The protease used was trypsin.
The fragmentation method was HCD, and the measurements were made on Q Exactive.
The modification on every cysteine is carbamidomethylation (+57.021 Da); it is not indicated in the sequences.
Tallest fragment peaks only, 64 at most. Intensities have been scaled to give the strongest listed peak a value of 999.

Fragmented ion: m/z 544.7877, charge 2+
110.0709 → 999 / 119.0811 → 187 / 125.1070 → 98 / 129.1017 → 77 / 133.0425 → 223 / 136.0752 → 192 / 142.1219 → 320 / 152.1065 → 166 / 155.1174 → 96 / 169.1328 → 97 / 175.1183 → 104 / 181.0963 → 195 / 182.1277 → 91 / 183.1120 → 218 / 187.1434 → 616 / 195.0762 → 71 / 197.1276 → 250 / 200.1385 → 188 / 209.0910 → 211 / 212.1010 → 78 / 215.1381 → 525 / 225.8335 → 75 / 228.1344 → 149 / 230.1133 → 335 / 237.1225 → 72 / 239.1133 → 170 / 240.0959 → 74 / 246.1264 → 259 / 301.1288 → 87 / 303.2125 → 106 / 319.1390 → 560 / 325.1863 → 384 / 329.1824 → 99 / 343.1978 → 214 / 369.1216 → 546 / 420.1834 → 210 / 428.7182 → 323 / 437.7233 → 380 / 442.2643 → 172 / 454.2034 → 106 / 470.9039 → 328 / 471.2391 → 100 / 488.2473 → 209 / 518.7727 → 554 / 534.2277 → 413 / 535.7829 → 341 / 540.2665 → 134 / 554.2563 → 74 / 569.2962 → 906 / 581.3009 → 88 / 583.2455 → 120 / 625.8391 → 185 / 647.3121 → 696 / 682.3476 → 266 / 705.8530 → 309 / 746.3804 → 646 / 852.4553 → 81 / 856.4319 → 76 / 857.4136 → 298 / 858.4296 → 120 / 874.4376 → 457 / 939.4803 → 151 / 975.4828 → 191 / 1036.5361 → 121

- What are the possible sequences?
  LTQVLNTHY
P(correct): 99%

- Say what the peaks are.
  immonium H 110.0709; immonium Y 136.0752; a2 187.1434; b2-H2O 197.1276; int(QV-CO) 200.1385; int(TQ-H2O) 212.1010; b2 215.1381; int(QV) 228.1344; int(TQ) 230.1133; int(TH) 239.1133; y2-H2O 301.1288; y2 319.1390; b3-H2O 325.1863; int(TQV) 329.1824; b3 343.1978; y3 420.1834; y7-H2O^2 428.7182; y7^2 437.7233; b4 442.2643; y8^2 488.2473; y4 534.2277; p-H2O^2 535.7829; y5 647.3121; y6 746.3804; y7-H2O 856.4319; y7-NH3 857.4136; y7 874.4376; y8 975.4828

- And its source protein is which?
  SWI/SNF-related matrix-associated actin-dependent regulator of chromatin subfamily A member 2 (SMARCA2, P51531), residues 863 to 871 (shared; other genes: 1).

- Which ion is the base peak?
  The peak at m/z 110.0709 is assigned to immonium H, which represents the immonium ion of histidine.